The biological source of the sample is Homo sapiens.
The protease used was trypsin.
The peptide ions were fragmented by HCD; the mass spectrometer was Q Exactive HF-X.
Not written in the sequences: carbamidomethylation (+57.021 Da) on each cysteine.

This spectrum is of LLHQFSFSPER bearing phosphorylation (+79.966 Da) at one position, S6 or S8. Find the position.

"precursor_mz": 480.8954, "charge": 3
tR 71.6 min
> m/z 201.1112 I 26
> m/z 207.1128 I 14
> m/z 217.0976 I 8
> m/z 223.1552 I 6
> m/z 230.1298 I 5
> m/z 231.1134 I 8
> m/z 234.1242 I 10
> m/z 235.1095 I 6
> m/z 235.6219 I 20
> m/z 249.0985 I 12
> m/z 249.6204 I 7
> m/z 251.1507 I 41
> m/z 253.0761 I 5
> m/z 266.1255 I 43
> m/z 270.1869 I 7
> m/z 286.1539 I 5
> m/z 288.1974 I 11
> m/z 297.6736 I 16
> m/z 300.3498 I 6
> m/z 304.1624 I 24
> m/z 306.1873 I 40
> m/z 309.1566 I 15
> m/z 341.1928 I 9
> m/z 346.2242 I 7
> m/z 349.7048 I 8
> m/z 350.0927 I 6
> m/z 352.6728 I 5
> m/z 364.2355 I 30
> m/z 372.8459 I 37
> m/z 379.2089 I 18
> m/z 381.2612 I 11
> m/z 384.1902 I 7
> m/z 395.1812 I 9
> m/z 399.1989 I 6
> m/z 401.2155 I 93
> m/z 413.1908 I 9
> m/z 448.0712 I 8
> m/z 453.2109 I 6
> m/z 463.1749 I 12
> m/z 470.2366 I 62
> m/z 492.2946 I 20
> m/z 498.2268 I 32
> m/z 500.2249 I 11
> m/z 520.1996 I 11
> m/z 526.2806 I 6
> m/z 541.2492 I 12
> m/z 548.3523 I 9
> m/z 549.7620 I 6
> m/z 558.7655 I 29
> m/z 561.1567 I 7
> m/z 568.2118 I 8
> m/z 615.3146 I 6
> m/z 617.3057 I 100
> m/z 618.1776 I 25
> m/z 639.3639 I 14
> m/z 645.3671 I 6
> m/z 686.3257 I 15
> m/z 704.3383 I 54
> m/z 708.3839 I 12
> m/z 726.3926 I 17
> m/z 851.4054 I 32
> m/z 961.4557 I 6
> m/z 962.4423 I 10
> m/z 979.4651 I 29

The site turns out to be S8: LLHQFSFS[+79.9663]PER. Evidence: y4 at 568.2118 and b6 at 726.3926. Fits S8. Does not fit S6.

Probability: 0.99
Annotation:
y3²⁺: 201.1112
internal FS-CO: 207.1128
internal FS-H2O: 217.0976
internal LH-CO: 223.1552
internal FS: 235.1095
y4-H3PO4²⁺: 235.6219
internal LH: 251.1507
internal HQ: 266.1255
y2-H2O: 286.1539
y2: 304.1624
y5-H3PO4²⁺: 309.1566
b3-H2O: 346.2242
y6-H3PO4²⁺: 352.6728
b3: 364.2355
internal LHQ: 379.2089
y3-NH3: 384.1902
y3: 401.2155
y4-H3PO4: 470.2366
b4: 492.2946
internal HQFS: 500.2249
internal LHQF: 526.2806
y9-H3PO4²⁺: 558.7655
y4: 568.2118
y10-H3PO4²⁺: 615.3146
y5-H3PO4: 617.3057
b5: 639.3639
y6-H3PO4: 704.3383
b6-H2O: 708.3839
b6: 726.3926
y7-H3PO4: 851.4054
y8-H3PO4: 979.4651